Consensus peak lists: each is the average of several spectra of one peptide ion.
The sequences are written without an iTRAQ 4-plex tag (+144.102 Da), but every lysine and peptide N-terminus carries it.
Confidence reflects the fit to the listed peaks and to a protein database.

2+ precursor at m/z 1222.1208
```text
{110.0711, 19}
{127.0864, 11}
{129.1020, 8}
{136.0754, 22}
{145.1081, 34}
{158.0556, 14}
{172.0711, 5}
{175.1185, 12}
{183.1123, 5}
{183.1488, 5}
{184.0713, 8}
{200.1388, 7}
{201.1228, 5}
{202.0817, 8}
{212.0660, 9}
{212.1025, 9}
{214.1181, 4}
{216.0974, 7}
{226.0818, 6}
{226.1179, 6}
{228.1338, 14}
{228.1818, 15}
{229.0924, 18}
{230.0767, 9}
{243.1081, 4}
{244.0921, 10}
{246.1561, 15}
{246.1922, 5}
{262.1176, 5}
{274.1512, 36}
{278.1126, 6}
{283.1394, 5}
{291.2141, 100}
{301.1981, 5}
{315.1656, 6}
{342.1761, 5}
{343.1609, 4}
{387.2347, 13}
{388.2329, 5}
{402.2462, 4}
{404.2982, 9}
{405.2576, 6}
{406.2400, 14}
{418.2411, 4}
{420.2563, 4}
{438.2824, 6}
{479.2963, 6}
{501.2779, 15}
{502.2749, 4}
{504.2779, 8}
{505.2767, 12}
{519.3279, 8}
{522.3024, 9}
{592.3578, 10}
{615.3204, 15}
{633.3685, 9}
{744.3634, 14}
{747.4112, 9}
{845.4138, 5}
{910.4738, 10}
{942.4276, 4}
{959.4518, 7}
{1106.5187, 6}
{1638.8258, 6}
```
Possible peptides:
1) EINNETNFISNIYNNLDK (confidence 0.99)
Monoisotopic mass: 2442.2271 Da
Matched intensity: 67%
Cleavages seen: 14 of 17
Fragment ions:
```text
{110.0711, 19} <?>
{127.0864, 11} <?>
{129.1020, 8} <?>
{136.0754, 22} <imm Y>
{145.1081, 34} <cleaved tag>
{158.0556, 14} <?>
{172.0711, 5} <?>
{175.1185, 12} <?>
{183.1123, 5} <internal IS-H2O>
{183.1488, 5} <?>
{184.0713, 8} <internal SN-H2O>
{200.1388, 7} <internal IN-CO>
{201.1228, 5} <internal IS>
{202.0817, 8} <internal SN>
{212.0660, 9} <?>
{212.1025, 9} <?>
{214.1181, 4} <?>
{216.0974, 7} <internal TN>
{226.0818, 6} <internal NE-H2O>
{226.1179, 6} <?>
{228.1338, 14} <internal IN>
{228.1818, 15} <?>
{229.0924, 18} <internal NN>
{230.0767, 9} <?>
{243.1081, 4} <?>
{244.0921, 10} <internal NE>
{246.1561, 15} <a1>
{246.1922, 5} <?>
{262.1176, 5} <internal NF>
{274.1512, 36} <b1>
{278.1126, 6} <internal YN>
{283.1394, 5} <?>
{291.2141, 100} <y1>
{301.1981, 5} <?>
{315.1656, 6} <internal ISN>
{342.1761, 5} <internal INN>
{343.1609, 4} <internal NLD>
{387.2347, 13} <b2>
{388.2329, 5} <y2-H2O>
{402.2462, 4} <?>
{404.2982, 9} <?>
{405.2576, 6} <?>
{406.2400, 14} <y2>
{418.2411, 4} <?>
{420.2563, 4} <?>
{438.2824, 6} <?>
{479.2963, 6} <?>
{501.2779, 15} <b3>
{502.2749, 4} <b3 isotope>
{504.2779, 8} <?>
{505.2767, 12} <?>
{519.3279, 8} <y3>
{522.3024, 9} <?>
{592.3578, 10} <?>
{615.3204, 15} <b4>
{633.3685, 9} <y4>
{744.3634, 14} <b5>
{747.4112, 9} <y5>
{845.4138, 5} <b6>
{910.4738, 10} <y6>
{942.4276, 4} <b7-NH3>
{959.4518, 7} <b7>
{1106.5187, 6} <b8>
{1638.8258, 6} <?>
```

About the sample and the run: The sample under study is from Plasmodium falciparum. Fragment ions were generated by HCD.